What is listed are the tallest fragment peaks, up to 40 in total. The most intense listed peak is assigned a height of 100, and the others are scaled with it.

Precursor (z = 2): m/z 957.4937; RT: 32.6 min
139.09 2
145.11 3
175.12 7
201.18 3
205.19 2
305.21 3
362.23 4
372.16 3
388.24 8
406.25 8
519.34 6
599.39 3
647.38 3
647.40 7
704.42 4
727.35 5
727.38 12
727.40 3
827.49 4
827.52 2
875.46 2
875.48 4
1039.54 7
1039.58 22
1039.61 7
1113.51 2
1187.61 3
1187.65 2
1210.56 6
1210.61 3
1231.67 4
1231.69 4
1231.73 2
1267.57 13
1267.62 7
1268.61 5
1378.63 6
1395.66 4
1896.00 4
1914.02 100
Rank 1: [iTRAQ8plex]-TIQGPPSSDYIFER (prob. 0.99)
Calculated mass: 1912.9837 Da
Explained intensity: 26%
Cleavages seen: 7 of 13
Protein match: Ornithine aminotransferase (OAT, A0ABI7WPD1)
Organism: Felis catus
Stretches of unproven order: P6-D9, Y10-E13
Peak identities: 175.12 = y1, 406.25 = b1, 519.34 = b2, 647.40 = b3, 704.42 = b4, 727.38 = y5, 1113.51 = y9, 1187.61 = b9, 1210.56 = y10, 1267.57 = y11, 1378.63 = y12-17, 1395.66 = y12

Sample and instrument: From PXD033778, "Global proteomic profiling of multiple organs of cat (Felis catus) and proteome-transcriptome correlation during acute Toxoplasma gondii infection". The sample material stems from Felis catus. Conditions of this sample: time: 7 days post-infection. Proteins were cut into peptides with trypsin. Instrument = TripleTOF 5600.